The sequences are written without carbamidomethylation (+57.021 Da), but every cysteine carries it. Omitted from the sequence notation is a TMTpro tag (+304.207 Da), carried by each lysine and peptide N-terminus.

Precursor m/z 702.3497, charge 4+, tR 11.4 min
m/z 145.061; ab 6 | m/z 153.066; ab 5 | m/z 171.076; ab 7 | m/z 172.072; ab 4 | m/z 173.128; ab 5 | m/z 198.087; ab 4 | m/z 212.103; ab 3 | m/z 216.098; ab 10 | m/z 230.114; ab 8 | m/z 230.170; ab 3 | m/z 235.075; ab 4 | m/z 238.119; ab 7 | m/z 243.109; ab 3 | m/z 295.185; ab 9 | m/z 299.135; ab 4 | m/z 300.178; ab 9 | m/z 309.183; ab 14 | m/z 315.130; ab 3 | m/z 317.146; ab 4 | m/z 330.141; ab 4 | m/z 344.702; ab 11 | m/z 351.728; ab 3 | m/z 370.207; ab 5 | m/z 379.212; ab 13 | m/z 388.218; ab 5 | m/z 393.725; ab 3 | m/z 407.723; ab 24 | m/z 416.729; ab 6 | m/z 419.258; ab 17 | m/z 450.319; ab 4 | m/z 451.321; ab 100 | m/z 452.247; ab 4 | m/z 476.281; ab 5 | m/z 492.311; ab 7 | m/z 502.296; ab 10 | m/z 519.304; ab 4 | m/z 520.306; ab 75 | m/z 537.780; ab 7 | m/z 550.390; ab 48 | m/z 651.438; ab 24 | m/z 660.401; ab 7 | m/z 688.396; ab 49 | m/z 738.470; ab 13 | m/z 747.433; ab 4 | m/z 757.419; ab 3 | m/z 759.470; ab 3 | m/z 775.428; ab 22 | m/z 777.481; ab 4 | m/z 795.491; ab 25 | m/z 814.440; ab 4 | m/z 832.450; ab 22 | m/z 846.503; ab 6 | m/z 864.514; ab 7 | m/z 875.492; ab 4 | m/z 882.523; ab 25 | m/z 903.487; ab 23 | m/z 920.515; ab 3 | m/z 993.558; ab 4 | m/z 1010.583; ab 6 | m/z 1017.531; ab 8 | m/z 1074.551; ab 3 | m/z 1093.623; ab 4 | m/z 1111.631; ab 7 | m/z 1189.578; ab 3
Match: NTPASGANGDGSM[Oxidation]SQTQSGSTVK [0.99]
Chemical formula: C100[13C]14H190N30[15N]4O45S; Error: +0.0 ppm; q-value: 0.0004; Protein match: Protease 1 (P15636); Position in protein: 289-311; Organism: Achromobacter lyticus; Neutral mass: 2805.370 Da; Peptide ends: one end was not made by the enzyme; Order not shown by the fragments: P3-A4, G11-Q15
Assignments:
- 145.061: internal-SG
- 172.072: internal-NG
- 198.087: internal-SQ-H2O
- 212.103: internal-QT-H2O
- 216.098: internal-SQ
- 230.114: internal-QT
- 235.075: internal-SM[Oxidation]
- 243.109: internal-GAN
- 299.135: internal-SQT-H2O
- 317.146: internal-SQT
- 330.141: internal-SGAN
- 419.258: b1
- 451.321: y1
- 492.311: a2
- 502.296: b2-H2O
- 520.306: b2
- 550.390: y2
- 651.438: y3
- 660.401: a4
- 688.396: b4
- 738.470: y4
- 747.433: a5
- 757.419: b5-H2O
- 775.428: b5
- 777.481: y5-H2O
- 795.491: y5
- 814.440: b6-H2O
- 832.450: b6
- 864.514: y6-H2O
- 875.492: a7
- 882.523: y6
- 903.487: b7
- 993.558: y7-NH3
- 1010.583: y7
- 1017.531: b8
- 1074.551: b9
- 1093.623: y8-H2O
- 1111.631: y8
- 1189.578: b10

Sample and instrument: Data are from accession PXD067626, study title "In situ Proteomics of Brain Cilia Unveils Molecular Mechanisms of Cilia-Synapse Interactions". Taxonomy: Mus musculus. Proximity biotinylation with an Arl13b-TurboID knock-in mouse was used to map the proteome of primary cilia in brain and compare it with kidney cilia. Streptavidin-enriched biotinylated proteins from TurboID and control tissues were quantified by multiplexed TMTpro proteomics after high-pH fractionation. Sample details: extract: streptavidin-enriched biotinylated proteins; fraction: fraction 5. Digestion protease: trypsin. Peptides were fragmented with HCD.